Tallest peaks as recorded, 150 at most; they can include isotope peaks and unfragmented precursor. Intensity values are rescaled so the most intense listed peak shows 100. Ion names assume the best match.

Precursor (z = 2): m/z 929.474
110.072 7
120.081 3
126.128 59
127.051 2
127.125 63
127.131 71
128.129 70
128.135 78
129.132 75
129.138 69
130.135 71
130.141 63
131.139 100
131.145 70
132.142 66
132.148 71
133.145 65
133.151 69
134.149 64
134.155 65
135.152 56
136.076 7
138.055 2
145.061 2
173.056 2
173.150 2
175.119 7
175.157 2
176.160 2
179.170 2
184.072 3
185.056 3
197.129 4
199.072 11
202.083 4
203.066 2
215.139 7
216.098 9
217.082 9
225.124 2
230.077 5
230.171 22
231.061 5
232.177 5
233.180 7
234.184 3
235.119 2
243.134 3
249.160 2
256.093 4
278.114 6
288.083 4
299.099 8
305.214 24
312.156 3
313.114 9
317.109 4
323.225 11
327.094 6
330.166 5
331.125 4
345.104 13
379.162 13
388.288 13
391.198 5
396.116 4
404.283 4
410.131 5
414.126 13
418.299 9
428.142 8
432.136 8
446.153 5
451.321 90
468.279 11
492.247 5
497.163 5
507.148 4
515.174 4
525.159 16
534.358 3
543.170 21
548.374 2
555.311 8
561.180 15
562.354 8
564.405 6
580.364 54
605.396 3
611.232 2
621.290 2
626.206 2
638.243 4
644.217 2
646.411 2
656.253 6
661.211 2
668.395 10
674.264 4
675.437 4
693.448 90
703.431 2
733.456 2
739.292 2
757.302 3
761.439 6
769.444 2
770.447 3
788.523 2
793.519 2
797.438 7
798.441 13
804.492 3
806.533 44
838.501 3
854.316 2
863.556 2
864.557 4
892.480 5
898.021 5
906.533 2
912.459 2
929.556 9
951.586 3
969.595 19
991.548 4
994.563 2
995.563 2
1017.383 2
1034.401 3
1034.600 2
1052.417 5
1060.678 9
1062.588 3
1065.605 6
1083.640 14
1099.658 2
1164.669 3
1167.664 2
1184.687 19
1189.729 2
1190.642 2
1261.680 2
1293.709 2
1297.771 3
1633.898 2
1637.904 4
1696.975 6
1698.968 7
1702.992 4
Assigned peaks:
451.321,y1 +K[+304.2071]
580.364,y2 +E
693.448,y3 +L
806.533,y4 +I
969.595,y5 +Y
1083.640,y6 +N
1184.687,y7 +T
1297.771,y8 +I
231.061,b2 +DD
288.083,b3 +G
345.104,b4 +G
432.136,b5 +S
561.180,b6 +E
674.264,b7 +I
1052.417,b10 +TNY
562.354,y2-H2O
675.437,y3-H2O
788.523,y4-H2O
951.586,y5-H2O
1167.664,y7-NH3
327.094,b4-H2O
414.126,b5-H2O
543.170,b6-H2O
656.253,b7-H2O
757.302,b8-H2O
1034.401,b10-H2O
203.066,a2
317.109,a4
127.051,internal-GS-H2O
145.061,internal-GS
173.056,internal-DG
184.072,internal-GGS-H2O
197.129,internal-IT-H2O
199.072,internal-SE-H2O
202.083,internal-GGS
215.139,internal-IT
216.098,internal-TN
217.082,internal-SE
225.124,internal-EI-H2O
230.077,internal-DGG
243.134,internal-EI
278.114,internal-NY
312.156,internal-SEI-H2O
330.166,internal-SEI
331.125,internal-GGSE
379.162,internal-TNY
391.198,internal-NYI
492.247,internal-ITNY
136.076,Y immonium
305.214,tag ion
126.128,tag reporter
127.125,tag reporter
127.131,tag reporter
128.129,tag reporter
128.135,tag reporter
129.132,tag reporter
129.138,tag reporter
130.135,tag reporter
130.141,tag reporter
131.139,tag reporter
131.145,tag reporter
132.142,tag reporter
132.148,tag reporter
133.145,tag reporter
133.151,tag reporter
134.149,tag reporter
134.155,tag reporter
135.152,tag reporter
Best match: DDGGSEITNYILEK[+304.2071]
Estimated probability: 99%
Chemical formula: C74[13C]7H129N17[15N]2O30; Theoretical neutral mass: 1856.9328 Da; Bonds covered: 12 of 13; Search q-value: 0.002; Source protein: Titin (TTN, Q8WZ42); Precursor neutral mass: 1856.933 Da

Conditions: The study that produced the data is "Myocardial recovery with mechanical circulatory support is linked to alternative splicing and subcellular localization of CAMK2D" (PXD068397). Sample: Homo sapiens. The study seeks molecular signatures of myocardial recovery (reverse remodeling) after left ventricular assist device support in heart failure. Paired pre- and post-LVAD myocardial samples from responders and non-responders, plus non-failing control hearts, were profiled by RNA-seq and TMT proteomics and phosphoproteomics, with follow-up in rodent cardiomyocytes and engineered heart tissues. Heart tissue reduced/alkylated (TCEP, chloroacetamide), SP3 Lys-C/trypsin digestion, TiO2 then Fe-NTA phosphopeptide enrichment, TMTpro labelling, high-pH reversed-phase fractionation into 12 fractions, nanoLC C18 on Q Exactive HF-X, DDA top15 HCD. Peptides were produced with trypsin as the protease. For these measurements the instrument was Q Exactive HF-X. These are deconvoluted peaks, so an ion of higher charge, the precursor included, can appear at its 1+ m/z.